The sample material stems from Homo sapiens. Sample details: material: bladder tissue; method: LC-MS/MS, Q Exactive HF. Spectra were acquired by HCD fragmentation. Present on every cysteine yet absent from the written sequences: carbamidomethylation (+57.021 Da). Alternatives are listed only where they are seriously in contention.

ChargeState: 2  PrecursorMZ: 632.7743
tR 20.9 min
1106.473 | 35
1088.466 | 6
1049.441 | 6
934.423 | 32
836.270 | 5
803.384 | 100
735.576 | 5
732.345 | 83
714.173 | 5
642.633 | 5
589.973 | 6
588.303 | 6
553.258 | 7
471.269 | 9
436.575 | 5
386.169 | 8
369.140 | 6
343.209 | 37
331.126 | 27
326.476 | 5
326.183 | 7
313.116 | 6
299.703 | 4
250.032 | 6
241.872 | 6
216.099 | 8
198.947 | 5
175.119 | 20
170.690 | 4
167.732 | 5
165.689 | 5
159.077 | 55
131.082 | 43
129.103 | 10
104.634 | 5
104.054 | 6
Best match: SAGDMATCQPAR
Probability correct: 99%
Calculated mass: 1263.5336 Da
Error: +0.3 ppm
Backbone bonds with an ion: 8 of 11
From protein: Pleckstrin homology domain-containing family F member 2 (PLEKHF2, Q9H8W4)
Residues: 212-223
Protein's organism: Homo sapiens
Order not fixed by the main ion series: S1-A2, T7-C8, P10-A11
Peaks accounted for:
immonium M	104.054
a2	131.082
b2	159.077
y1	175.119
b3	216.099
b4-18	313.116
y3-17	326.183
b4	331.126
y3	343.209
y4	471.269
y6	732.345
y7	803.384
y8	934.423
y10-18	1088.466
y10	1106.473